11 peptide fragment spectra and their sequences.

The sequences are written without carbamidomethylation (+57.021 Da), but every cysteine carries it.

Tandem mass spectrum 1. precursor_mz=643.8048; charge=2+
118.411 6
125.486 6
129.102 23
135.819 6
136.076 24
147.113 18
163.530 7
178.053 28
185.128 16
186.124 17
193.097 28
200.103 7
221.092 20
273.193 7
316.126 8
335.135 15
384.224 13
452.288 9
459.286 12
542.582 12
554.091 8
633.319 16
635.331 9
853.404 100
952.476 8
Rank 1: GYNVGYGSDGGIK (fairly high)
Mods: none | Calculated mass: 1285.5939 Da | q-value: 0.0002
Assignments: 147.113 y1, 633.319 y7, 853.404 y9, 952.476 y10, 221.092 b2, 335.135 b3, 129.102 y1-H2O, 193.097 a2, 136.076 imm(Y)

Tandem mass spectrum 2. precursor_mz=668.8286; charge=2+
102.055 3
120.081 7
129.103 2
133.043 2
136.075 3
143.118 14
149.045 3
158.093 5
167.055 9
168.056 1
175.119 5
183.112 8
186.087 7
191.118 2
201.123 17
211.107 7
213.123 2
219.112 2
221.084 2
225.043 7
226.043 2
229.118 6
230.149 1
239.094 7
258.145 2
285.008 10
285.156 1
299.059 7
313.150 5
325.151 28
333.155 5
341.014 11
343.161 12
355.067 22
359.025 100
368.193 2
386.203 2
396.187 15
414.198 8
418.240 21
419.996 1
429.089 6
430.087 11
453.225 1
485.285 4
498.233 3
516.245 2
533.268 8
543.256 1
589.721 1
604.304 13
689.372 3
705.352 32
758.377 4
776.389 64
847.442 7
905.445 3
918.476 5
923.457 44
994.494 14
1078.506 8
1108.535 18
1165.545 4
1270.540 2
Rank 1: EVNAFATADGSVR (high)
Mods: none | Calculated mass: 1335.6419 Da | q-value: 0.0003
Assignments: 175.119 y1, 418.240 y4, 533.268 y5, 604.304 y6, 705.352 y7, 776.389 y8, 923.457 y9, 994.494 y10, 1108.535 y11, 229.118 b2, 343.161 b3, 414.198 b4, 158.093 y1-NH3, 516.245 y5-NH3, 758.377 y8-H2O, 905.445 y9-H2O, 453.225 y9-H2O++, 211.107 b2-H2O, 325.151 b3-H2O, 396.187 b4-H2O, 543.256 b5-H2O, 102.055 a1, 201.123 a2, 386.203 a4, 186.087 internal NA, 191.118 internal AF-CO, 219.112 internal AF, 285.156 internal VNA, 333.155 internal NAF, 120.081 imm(F)

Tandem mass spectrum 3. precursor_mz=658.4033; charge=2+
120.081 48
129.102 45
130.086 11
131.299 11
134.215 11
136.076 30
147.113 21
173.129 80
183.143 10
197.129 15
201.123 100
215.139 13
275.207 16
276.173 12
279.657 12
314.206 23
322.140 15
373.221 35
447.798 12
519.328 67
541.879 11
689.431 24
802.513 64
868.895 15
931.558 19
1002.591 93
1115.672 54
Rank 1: SLLAELGLPFKK (high)
Mods: none | Calculated mass: 1314.7911 Da | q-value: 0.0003
Assignments: 147.113 y1, 275.207 y2, 519.328 y4, 689.431 y6, 802.513 y7, 931.558 y8, 1002.591 y9, 1115.672 y10, 201.123 b2, 314.206 b3, 129.102 y1-H2O, 130.086 y1-NH3, 173.129 a2, 373.221 internal PFK, 120.081 imm(F)

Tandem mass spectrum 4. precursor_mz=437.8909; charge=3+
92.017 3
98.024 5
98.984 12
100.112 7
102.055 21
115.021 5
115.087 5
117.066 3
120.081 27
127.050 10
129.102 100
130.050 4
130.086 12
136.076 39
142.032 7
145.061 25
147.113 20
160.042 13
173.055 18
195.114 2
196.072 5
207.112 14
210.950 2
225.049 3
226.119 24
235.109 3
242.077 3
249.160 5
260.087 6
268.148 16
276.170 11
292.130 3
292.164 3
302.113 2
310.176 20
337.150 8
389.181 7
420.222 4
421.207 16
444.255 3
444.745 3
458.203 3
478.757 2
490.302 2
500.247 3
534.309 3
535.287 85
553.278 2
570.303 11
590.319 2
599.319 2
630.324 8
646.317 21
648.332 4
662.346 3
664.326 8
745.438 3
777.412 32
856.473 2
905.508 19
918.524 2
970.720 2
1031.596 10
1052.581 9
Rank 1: DGSFKIEPQYK (high)
Mods: none | Calculated mass: 1310.6507 Da | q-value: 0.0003
Assignments: 147.113 y1, 310.176 y2, 535.287 y4, 268.148 y4++, 664.326 y5, 777.412 y6, 905.508 y7, 1052.581 y8, 570.303 y9++, 173.055 b2, 260.087 b3, 648.332 b6, 129.102 y1-H2O, 130.086 y1-NH3, 292.164 y2-H2O, 420.222 y3-H2O, 421.207 y3-NH3, 646.317 y5-H2O, 444.255 y7-H2O++, 444.745 y7-NH3++, 242.077 b3-H2O, 630.324 b6-H2O, 145.061 a2, 207.112 internal SF-CO, 226.119 internal PQ, 235.109 internal SF, 276.170 internal FK, 292.130 internal QY, 389.181 internal PQY, 102.055 imm(E), 120.081 imm(F), 136.076 imm(Y)

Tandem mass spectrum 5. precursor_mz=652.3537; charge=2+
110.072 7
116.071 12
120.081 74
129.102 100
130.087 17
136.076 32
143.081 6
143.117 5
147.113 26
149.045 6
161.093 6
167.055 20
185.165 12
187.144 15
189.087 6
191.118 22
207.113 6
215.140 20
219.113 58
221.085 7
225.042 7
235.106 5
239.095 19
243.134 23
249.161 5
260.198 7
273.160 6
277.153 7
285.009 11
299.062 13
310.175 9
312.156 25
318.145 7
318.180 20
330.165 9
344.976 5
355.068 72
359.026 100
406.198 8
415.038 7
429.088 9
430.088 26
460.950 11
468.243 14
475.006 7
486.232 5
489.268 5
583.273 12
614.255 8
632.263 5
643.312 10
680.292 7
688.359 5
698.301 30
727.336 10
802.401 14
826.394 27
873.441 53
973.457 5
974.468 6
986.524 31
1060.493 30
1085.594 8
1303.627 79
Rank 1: FAVIANAQNDIK (high)
Mods: none | Calculated mass: 1302.6932 Da | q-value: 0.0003
Assignments: 147.113 y1, 260.198 y2, 489.268 y4, 688.359 y6, 802.401 y7, 873.441 y8, 986.524 y9, 1085.594 y10, 219.113 b2, 318.180 b3, 129.102 y1-H2O, 130.087 y1-NH3, 191.118 a2, 120.081 imm(F)

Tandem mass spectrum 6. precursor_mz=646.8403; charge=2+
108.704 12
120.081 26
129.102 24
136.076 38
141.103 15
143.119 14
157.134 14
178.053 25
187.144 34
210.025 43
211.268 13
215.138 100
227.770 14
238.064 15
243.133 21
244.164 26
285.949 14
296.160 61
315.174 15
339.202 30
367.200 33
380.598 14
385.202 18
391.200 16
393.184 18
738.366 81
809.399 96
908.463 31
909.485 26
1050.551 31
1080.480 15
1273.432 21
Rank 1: EIAAVAPYTTEK (fairly high)
Mods: none | Calculated mass: 1291.6660 Da | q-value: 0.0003
Assignments: 738.366 y6, 809.399 y7, 908.463 y8, 1050.551 y10, 243.133 b2, 385.202 b4, 129.102 y1-H2O, 296.160 b3-H2O, 367.200 b4-H2O, 215.138 a2, 339.202 internal AVAP, 136.076 imm(Y)

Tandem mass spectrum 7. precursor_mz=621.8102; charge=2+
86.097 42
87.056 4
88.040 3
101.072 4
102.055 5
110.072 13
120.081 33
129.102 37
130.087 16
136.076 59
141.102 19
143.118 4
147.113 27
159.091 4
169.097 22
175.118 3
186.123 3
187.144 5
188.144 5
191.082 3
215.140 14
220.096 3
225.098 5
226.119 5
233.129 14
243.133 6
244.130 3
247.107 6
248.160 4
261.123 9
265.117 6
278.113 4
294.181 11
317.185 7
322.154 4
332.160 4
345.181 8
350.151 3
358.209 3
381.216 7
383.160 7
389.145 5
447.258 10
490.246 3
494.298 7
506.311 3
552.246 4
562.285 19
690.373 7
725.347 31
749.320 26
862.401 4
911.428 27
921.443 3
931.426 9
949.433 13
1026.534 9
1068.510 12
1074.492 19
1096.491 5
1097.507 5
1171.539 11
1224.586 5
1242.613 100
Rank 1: SENRFDLSFK (high)
Mods: none | Calculated mass: 1241.6041 Da | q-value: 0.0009
Assignments: 147.113 y1, 294.181 y2, 381.216 y3, 494.298 y4, 1026.534 y8, 749.320 b6, 862.401 b7, 949.433 b8, 1096.491 b9, 129.102 y1-H2O, 130.087 y1-NH3, 931.426 b8-H2O, 921.443 a8, 1068.510 a9, 1242.613 parent, 86.097 imm(L/I), 87.056 imm(N), 88.040 imm(D), 102.055 imm(E), 120.081 imm(F)

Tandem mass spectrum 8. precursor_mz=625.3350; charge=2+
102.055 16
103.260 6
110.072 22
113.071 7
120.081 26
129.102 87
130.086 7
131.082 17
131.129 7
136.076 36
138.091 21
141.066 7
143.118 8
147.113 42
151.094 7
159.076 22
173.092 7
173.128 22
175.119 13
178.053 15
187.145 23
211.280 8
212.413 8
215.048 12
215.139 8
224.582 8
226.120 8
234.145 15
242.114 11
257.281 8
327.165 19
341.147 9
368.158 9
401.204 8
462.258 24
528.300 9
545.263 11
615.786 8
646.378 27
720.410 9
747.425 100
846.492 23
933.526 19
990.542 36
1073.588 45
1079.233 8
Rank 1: ASTGSVTAIDLSK (high)
Mods: none | Calculated mass: 1248.6561 Da | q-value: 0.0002
Assignments: 147.113 y1, 234.145 y2, 462.258 y4, 646.378 y6, 747.425 y7, 846.492 y8, 933.526 y9, 990.542 y10, 159.076 b2, 129.102 y1-H2O, 130.086 y1-NH3, 1073.588 y11-H2O, 141.066 b2-H2O, 242.114 b3-H2O, 131.082 a2, 173.092 internal TA, 401.204 internal TAID

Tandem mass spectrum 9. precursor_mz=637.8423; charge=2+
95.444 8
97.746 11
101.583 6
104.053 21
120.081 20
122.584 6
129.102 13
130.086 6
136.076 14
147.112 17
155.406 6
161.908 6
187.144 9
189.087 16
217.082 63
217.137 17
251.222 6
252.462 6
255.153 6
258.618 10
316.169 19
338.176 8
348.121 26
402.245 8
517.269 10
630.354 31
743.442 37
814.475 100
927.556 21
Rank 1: SEMIAILDNLR (high)
Mods: none | Calculated mass: 1273.6700 Da | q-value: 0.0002
Assignments: 402.245 y3, 517.269 y4, 630.354 y5, 743.442 y6, 814.475 y7, 927.556 y8, 217.082 b2, 348.121 b3, 189.087 a2, 316.169 internal MIA, 104.053 imm(M)

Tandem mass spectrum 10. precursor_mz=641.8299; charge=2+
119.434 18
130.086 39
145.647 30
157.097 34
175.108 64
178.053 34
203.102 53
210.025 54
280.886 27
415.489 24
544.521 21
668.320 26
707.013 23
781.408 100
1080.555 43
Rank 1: TTGEILESTFGK (fairly high)
Mods: none | Calculated mass: 1281.6452 Da | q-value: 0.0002
Assignments: 668.320 y6, 781.408 y7, 1080.555 y10, 203.102 b2, 130.086 y1-NH3, 175.108 a2

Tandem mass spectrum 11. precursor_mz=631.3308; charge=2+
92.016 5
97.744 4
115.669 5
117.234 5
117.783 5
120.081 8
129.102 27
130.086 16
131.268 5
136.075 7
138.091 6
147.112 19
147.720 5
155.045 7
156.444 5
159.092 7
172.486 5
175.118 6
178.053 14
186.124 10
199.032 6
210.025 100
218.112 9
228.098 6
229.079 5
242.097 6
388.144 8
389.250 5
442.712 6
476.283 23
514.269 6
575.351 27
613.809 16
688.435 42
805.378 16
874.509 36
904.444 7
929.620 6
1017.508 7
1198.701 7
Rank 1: GNDTWLVSGGKK (high)
Mods: none | Calculated mass: 1260.6463 Da | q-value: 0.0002
Assignments: 147.112 y1, 389.250 y4, 476.283 y5, 575.351 y6, 688.435 y7, 874.509 y8, 388.144 b4, 129.102 y1-H2O, 130.086 y1-NH3, 155.045 b2-NH3, 159.092 imm(W)

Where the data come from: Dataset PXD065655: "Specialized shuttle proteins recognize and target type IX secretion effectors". Origin (species): Flavobacterium johnsoniae. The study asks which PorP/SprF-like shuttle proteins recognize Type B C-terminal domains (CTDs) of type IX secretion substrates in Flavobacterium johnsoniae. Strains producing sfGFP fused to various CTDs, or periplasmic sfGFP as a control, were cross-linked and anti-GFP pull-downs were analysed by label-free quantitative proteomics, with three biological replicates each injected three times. Proteolytic enzyme: trypsin. Instrument = Q Exactive Plus. Where isotope peaks gave a fragment's charge, it was converted to its singly charged m/z.